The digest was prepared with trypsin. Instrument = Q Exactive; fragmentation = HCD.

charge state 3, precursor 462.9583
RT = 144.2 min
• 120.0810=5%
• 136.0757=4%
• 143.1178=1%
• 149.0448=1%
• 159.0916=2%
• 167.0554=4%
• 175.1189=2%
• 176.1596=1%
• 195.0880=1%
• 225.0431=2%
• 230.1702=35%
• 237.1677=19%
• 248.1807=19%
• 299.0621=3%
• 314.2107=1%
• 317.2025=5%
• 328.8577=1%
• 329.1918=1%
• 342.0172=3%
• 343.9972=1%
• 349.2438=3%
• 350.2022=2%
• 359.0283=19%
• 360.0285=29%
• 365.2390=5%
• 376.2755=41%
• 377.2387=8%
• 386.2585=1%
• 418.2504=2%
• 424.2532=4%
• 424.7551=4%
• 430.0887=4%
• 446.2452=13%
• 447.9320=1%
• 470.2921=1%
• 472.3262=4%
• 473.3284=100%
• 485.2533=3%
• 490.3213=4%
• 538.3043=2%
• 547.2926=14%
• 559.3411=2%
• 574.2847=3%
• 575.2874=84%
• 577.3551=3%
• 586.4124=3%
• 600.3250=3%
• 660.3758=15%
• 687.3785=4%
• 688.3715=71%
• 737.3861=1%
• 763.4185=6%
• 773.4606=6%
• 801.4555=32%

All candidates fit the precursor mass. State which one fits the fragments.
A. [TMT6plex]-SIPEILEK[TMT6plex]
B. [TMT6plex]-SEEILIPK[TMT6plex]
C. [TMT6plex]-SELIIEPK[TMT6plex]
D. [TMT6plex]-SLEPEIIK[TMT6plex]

Candidate B, [TMT6plex]-SEEILIPK[TMT6plex]. Count of matched b and y ions: 2 for A, 9 for B, 5 for C and 2 for D.

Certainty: 99%
Ion assignments:
230.1702: whole tag
237.1677: y2++
317.2025: b1+
376.2755: y1+
418.2504: a2+
446.2452: b2+
473.3284: y2+
547.2926: a3+
575.2874: b3+
586.4124: y3+
660.3758: a4+
688.3715: b4+
773.4606: a5+
801.4555: b5+